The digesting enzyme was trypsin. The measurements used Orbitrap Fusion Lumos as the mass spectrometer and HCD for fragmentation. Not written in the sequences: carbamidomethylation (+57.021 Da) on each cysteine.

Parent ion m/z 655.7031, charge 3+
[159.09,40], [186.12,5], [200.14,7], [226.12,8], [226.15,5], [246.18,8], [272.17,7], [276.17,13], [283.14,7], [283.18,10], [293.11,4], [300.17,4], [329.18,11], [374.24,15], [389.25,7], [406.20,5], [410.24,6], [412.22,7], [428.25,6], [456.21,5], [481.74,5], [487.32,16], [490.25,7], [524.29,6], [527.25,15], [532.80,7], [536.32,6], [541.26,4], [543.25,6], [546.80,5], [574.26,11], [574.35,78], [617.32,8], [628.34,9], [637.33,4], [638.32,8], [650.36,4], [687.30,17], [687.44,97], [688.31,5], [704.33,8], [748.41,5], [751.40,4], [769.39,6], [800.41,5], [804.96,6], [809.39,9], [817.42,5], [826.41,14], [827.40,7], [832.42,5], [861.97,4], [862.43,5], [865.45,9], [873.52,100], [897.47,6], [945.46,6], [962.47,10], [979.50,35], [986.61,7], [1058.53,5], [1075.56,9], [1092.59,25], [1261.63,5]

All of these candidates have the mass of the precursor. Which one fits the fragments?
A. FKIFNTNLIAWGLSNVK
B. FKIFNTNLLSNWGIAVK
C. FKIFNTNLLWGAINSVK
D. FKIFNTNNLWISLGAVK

Result: D, FKIFNTNNLWISLGAVK. b and y ions matched: 7 for A, 8 for B, 7 for C and 17 for D.

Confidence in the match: firm, 99%
Labelled peaks: 873.52: y8, 687.44: y7, 574.35: y6, 159.09: W immonium, 979.50: b8, 1092.59: b9, 487.32: y5, 374.24: y4, 276.17: b2, 329.18: int SLGA, 962.47: b8-NH3, 1075.56: b9-NH3, 865.45: b7, 246.18: y2, 272.17: int LW-CO, 986.61: y9, 490.25: b8++, 389.25: b3, 536.32: b4, 186.12: b3-H2O++, 481.74: b8-NH3++, 546.80: b9++, 1261.63: b10-NH3, 650.36: b5, 751.40: b6, 300.17: int LW